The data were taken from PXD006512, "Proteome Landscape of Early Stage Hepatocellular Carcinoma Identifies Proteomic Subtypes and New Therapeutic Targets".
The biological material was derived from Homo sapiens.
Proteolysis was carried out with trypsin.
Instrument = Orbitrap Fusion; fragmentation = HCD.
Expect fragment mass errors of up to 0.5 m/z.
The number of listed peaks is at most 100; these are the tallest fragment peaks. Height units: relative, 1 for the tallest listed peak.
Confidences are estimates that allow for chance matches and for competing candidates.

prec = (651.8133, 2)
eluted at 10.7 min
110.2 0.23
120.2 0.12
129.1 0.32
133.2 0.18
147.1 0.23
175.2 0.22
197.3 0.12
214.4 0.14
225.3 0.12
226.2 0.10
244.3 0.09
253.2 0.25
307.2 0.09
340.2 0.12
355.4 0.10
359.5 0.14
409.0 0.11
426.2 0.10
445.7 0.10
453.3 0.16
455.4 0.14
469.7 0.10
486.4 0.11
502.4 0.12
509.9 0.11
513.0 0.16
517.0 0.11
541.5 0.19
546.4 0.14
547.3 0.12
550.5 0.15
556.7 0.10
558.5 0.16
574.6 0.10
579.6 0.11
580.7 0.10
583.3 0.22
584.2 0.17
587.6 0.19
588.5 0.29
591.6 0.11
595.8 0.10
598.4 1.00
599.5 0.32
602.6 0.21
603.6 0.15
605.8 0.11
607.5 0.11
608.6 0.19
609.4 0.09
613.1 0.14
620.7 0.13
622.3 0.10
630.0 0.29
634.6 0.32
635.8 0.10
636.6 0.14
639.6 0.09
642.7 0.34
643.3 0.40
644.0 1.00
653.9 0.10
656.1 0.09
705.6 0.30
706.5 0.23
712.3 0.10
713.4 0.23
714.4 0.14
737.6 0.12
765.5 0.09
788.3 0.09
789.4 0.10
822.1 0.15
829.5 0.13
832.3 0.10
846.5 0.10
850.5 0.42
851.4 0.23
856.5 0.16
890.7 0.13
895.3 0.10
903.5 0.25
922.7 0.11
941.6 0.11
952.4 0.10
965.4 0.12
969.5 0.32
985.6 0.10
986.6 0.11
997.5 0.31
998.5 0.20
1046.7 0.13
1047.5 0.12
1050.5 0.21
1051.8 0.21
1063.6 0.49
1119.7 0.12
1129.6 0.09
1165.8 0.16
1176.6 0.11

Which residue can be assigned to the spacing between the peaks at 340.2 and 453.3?
Gap: 113.1 | Match: leucine or isoleucine (L/I) | Residue mass: 113.1

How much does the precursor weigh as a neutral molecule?
1301.612 Da, i.e. (m/z − 1.00728) × 2.

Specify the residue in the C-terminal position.
The residue is arginine (R).

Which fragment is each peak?
y1 at 175.2; y6 at 598.4; y7 at 713.4; y8 at 850.5; y10 at 1050.5; y11 at 1165.8; y11++ at 583.3; b2 at 253.2; b3 at 340.2; b4 at 453.3; p-H2O++ at 642.7; y6 isotope at 599.5; y8 isotope at 851.4

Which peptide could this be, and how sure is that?
HDSLHDPAAPSR (0.99)

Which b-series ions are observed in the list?
b2, b3 and b4.

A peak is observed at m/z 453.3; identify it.
The ion observed at m/z 453.3 is b4. It represents the first 4 residues (HDSL), charge 1+.

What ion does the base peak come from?
Assignment for m/z 598.4: y6, i.e. the last 6 residues (PAAPSR), charge 1+.